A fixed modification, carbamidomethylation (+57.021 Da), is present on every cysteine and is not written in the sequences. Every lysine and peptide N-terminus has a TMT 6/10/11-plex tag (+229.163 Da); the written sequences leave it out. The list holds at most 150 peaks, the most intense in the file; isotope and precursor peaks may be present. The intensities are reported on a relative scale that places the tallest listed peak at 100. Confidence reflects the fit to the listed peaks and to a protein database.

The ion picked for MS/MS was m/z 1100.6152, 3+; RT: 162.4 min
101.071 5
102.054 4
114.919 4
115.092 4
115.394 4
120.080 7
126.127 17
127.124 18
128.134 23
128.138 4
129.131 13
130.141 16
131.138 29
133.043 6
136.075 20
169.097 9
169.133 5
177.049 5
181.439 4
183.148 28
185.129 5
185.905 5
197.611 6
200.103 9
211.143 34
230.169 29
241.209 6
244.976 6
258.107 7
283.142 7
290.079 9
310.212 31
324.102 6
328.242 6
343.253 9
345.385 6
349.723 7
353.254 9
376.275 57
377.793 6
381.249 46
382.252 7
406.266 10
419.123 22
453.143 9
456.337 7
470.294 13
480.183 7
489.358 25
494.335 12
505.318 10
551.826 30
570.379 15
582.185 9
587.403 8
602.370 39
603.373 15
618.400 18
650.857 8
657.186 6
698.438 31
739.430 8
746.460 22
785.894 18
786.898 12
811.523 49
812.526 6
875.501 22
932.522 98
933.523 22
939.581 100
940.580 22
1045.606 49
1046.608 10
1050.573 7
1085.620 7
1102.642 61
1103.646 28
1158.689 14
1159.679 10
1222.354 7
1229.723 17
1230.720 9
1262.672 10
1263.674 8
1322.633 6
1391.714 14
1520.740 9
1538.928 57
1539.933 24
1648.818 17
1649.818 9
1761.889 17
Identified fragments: imm Q (101.071); imm E (102.054); reporter (126.127); reporter (127.124); reporter (128.134); reporter (128.138); reporter (129.131); reporter (130.141); reporter (131.138); imm C(cam) (133.043); imm Y (136.075); internal IP-CO (183.148); internal AI (185.129); internal IP (211.143); tag ion (230.169); internal EQ (258.107); internal CE (290.079); internal PLV (310.212); internal YC (324.102); b1+ (343.253); y1+ (376.275); internal GIPL (381.249); internal GIPL isotope (382.252); internal CEE (419.123); internal YCE (453.143); b2+ (456.337); y2+ (489.358); internal PLVAI (494.335); b3+ (570.379); internal YCEE (582.185); y3+ (618.400); b4+ (698.438); y4+ (746.460); b5+ (811.523); b5+ isotope (812.526); y5+ (875.501); y6+ (932.522); y6+ isotope (933.523); b6+ (939.581); b6+ isotope (940.580); y7+ (1045.606); y7+ isotope (1046.608); b7-NH3+ (1085.620); b7+ (1102.642); b7+ isotope (1103.646); y8+ (1158.689); y9+ (1229.723); y9+ isotope (1230.720); b8+ (1262.672); b8+ isotope (1263.674); b9+ (1391.714); y12+ (1538.928); y12+ isotope (1539.933); b12+ (1648.818); b12+ isotope (1649.818); b13+ (1761.889)
Candidates, best first:
1. LLNQLQYCEEAGIPLVAIIGEQELK (99%)
Modifications: only the fixed ones
Monoisotopic mass: 3298.8252 Da
Backbone bonds with an ion: 20 of 24
From protein: Histidine--tRNA ligase, cytoplasmic (HARS1, A0ABI8AAL7)
Species: Felis catus

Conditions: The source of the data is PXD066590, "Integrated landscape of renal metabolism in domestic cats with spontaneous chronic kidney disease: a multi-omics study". The sample is from Felis catus. Sample conditions: material: kidney cortex. The enzyme used for digestion was trypsin. For these measurements the instrument was Orbitrap Fusion Lumos.